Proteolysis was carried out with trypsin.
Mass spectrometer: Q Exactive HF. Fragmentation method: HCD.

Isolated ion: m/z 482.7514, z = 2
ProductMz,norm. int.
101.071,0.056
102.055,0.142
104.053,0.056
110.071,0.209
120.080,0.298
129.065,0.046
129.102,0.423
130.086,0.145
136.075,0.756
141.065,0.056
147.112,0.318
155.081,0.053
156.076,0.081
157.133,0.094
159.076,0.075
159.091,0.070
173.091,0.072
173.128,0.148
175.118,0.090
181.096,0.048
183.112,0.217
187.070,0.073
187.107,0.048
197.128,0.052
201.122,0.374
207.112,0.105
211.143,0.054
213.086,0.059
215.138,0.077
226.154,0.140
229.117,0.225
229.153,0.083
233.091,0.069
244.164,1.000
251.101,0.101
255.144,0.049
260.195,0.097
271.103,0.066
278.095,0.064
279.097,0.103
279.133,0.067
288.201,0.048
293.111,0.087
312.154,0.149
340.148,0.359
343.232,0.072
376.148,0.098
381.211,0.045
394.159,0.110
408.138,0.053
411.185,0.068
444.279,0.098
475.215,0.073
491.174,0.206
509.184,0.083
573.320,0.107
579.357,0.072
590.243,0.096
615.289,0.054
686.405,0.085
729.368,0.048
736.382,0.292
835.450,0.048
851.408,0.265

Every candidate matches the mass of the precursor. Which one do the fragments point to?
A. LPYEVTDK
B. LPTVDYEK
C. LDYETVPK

C

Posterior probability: 99%
Marked peaks: 102.055 = imm(E), 129.102 = y1-H2O, 130.086 = y1-NH3, 136.075 = imm(Y), 147.112 = y1, 197.128 = int. VP, 201.122 = a2, 226.154 = y2-H2O, 229.117 = b2, 244.164 = y2, 251.101 = int. DY-CO, 279.097 = int. DY, 293.111 = int. YE, 343.232 = y3, 376.148 = int. YET-H2O, 394.159 = int. YET, 408.138 = int. DYE, 444.279 = y4, 509.184 = int. DYET, 573.320 = y5, 736.382 = y6, 851.408 = y7